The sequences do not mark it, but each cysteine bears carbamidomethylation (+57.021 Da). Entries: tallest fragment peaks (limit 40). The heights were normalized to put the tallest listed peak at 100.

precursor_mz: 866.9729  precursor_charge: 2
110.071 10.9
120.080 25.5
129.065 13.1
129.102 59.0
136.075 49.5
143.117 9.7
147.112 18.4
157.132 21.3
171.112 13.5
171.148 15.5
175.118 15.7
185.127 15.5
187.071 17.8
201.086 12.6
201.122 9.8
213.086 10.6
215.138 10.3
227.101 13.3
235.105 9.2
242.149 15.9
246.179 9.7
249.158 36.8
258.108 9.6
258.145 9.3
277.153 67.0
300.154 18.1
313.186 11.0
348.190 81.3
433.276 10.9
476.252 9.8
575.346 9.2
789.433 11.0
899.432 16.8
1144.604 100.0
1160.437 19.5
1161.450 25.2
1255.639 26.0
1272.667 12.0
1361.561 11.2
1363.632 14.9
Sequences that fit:
#1 LYAIQPEETLTLDVK, confident, 99%
Elemental formula: C79H129N17O26
Theoretical neutral mass: 1731.9295 Da
Mass error: +1.0 ppm
Share of listed intensity explained: 63%
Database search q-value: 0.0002
Observed mass: 1731.931 Da
Stretches of unproven order: L1-Y2, P6-D13
Peaks accounted for: 129.102 [y1-H2O]; 136.075 [imm(Y)]; 147.112 [y1]; 157.132 [internal-AI-CO]; 185.127 [internal-AI]; 215.138 [internal-TL]; 227.101 [internal-PE]; 235.105 [internal-YA]; 242.149 [internal-IQ]; 246.179 [y2]; 249.158 [a2]; 277.153 [b2]; 313.186 [internal-AIQ]; 348.190 [b3]; 1144.604 [y10]; 1255.639 [y11-NH3]; 1272.667 [y11]

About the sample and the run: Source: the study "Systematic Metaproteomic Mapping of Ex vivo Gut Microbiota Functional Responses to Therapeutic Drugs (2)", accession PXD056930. The study tests how 312 therapeutic compounds affect the metaproteomes of six ex vivo cultured human gut microbiota, looking at functional redundancy and antimicrobial resistance proteins. This deposit holds two label-free runs from the drug-screen plates. Sample details: organism: human gut metagenome; material: feces (ex vivo cultured gut microbiota). Proteolysis: trypsin. For these measurements the instrument was Orbitrap Exploris 480 and fragmentation was done by HCD.